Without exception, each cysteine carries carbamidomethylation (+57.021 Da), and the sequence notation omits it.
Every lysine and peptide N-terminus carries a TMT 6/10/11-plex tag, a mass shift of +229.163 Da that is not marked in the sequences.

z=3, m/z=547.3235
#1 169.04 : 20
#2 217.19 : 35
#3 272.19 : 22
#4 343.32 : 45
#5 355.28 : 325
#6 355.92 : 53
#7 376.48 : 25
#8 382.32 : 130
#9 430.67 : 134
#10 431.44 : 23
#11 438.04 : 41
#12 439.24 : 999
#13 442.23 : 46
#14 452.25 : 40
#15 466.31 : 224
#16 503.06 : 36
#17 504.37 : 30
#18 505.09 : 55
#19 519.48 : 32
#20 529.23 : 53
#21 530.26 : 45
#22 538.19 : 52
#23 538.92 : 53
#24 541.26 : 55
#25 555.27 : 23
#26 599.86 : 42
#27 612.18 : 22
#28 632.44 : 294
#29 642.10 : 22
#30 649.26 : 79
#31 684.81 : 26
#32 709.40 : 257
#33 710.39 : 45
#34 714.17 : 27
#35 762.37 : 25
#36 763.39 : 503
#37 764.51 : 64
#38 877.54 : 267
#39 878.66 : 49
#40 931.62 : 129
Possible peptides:
1. AFALMPAPGLVAPR	99%
Calculated mass: 1638.9483 Da | Share of listed intensity explained: 80% | Cleavages seen: 8 of 13 | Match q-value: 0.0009 | Neutral mass: 1638.949 Da | Order taken from the database: A1-A3, P6-A7, P8-G9, P13-R14
Fragment assignments: {"272.19": "y2", "343.32": "y3", "442.23": "y4", "555.27": "y5", "709.40": "y7", "355.28": "y7^2", "877.54": "y9", "439.24": "y9^2", "505.09": "y10^2", "519.48": "b3", "632.44": "b4", "763.39": "b5", "931.62": "b7", "466.31": "b7^2", "599.86": "b10^2", "382.32": "b5^2 or y8-NH3^2", "710.39": "y7 M+1", "764.51": "b5 M+1", "878.66": "y9 M+1"}

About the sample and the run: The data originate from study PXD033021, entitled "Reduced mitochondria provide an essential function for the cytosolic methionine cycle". This one is from Paratrimastix pyriformis. Protease used: trypsin. Instrument: Orbitrap Fusion, CID. Fragment tolerance: 0.5 m/z.